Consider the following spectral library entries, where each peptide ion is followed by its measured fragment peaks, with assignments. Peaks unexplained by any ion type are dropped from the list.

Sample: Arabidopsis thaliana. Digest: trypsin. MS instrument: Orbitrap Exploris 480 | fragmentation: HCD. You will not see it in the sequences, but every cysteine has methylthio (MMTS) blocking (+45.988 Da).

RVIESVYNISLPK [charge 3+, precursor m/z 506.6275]
120.081 8 b2-NH3^2+
129.103 16 y1-H2O
130.087 6 y1-NH3
136.076 100 imm Y
147.113 16 y1
173.129 8 internal-IS-CO
185.165 8 internal-VI-CO
200.140 7 internal-NI-CO
201.124 11 internal-IS
213.161 6 internal-VI
215.140 20 internal-IE-CO
226.156 8 y2-H2O
228.135 8 internal-NI
243.135 7 internal-IE
244.166 68 y2
278.114 16 internal-YN
297.156 8 internal-NIS-H2O
315.168 4 internal-NIS
357.251 7 y3
369.262 11 b3
444.282 18 y4
478.230 5 internal-YNIS
498.305 17 b4
567.325 34 b5-H2O
585.337 67 b5
654.389 6 y6-NH3
656.411 40 a6
666.397 5 b6-H2O
671.410 26 y6
684.406 56 b6
817.448 6 y7-NH3
819.474 5 a7
834.473 25 y7
847.470 11 b7
961.511 10 b8
ID confidence: very strong, 99%

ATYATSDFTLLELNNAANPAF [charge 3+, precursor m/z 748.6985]
120.081 79 imm F
136.076 100 imm Y
141.103 40 internal-PA-CO
145.098 24 a2
166.087 58 y1
169.098 69 internal-PA
173.093 32 b2
186.088 19 internal-NA
212.103 21 internal-NP
215.140 9 internal-TL
229.094 21 internal-NN
235.108 12 internal-YA
237.124 21 y2
243.135 17 internal-LE
257.125 10 internal-NAA
283.141 15 internal-ANP
300.131 21 internal-NNA
318.146 55 b3-H2O
334.177 88 y3
336.156 26 b3
342.178 8 internal-LNN
371.168 18 internal-NNAA
407.194 22 b4
413.216 8 internal-LNNA
448.220 14 y4
490.231 12 b5-H2O
508.244 12 b5
692.286 8 b7-H2O
710.303 18 b7
839.357 11 b8-H2O
857.370 11 b8
940.407 36 b9-H2O
958.417 16 b9
1053.491 27 b10-H2O
1071.501 14 b10
1166.578 7 b11-H2O
1184.589 8 b11
1295.618 7 b12-H2O
ID confidence: very strong, 99%

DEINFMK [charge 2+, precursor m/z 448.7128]
120.081 35 imm F
147.113 21 y1
217.082 100 a2
245.078 45 b2
262.119 21 internal-NF
278.155 29 y2
375.204 18 internal-INF
425.224 18 y3
539.266 36 y4
652.350 59 y5
ID confidence: very strong, 99%

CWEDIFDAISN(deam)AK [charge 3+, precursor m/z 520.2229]
120.081 100 imm F
218.151 34 y2
308.089 24 a2
333.178 18 y3
336.085 35 b2
420.211 28 y4
604.337 24 y6
719.357 27 y7
ID confidence: very strong, 99%